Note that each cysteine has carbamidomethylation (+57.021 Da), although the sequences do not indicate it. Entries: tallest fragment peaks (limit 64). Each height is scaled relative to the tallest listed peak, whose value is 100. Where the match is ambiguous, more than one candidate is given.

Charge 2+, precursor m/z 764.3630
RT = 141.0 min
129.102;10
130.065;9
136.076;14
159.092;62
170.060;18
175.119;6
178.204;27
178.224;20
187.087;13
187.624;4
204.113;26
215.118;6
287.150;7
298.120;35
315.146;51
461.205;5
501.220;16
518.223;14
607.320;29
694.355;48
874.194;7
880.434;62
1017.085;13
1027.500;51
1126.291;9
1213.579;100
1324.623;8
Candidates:
1. WQWFWSPSTFR (confidence 0.99)
Mass error: +1.3 ppm
Explained intensity: 71%
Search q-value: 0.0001
Order taken from the database: W1-Q2, P7-F10
Fragment ions: immonium W = 159.09, y_1 = 175.12, a_2 = 287.15, b_2-NH3 = 298.12, b_2 = 315.15, b_3 = 501.22, y_5 = 607.32, y_6 = 694.36, y_7 = 880.43, y_8 = 1027.50, y_9 = 1213.58, y_10-NH3 = 1324.62

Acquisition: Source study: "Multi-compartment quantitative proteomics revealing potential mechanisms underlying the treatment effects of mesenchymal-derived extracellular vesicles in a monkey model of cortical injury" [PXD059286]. Species: Macaca mulatta. High Select depletion of abundant plasma proteins, detergent-cocktail extraction, precipitation and on-pellet trypsin digestion (SEPOD); nano-LC on 65 cm CSH C18 column, 180 min gradient, Orbitrap Fusion Lumos DDA, 240k MS1, HCD MS2 in Orbitrap. Sample conditions: material: depleted plasma; health: cortical injury of primary motor cortex; time: 14 days after injury (before second infusion). Protease for the digest: trypsin. The mass spectrometer used was Orbitrap Fusion Lumos, with HCD as the fragmentation method.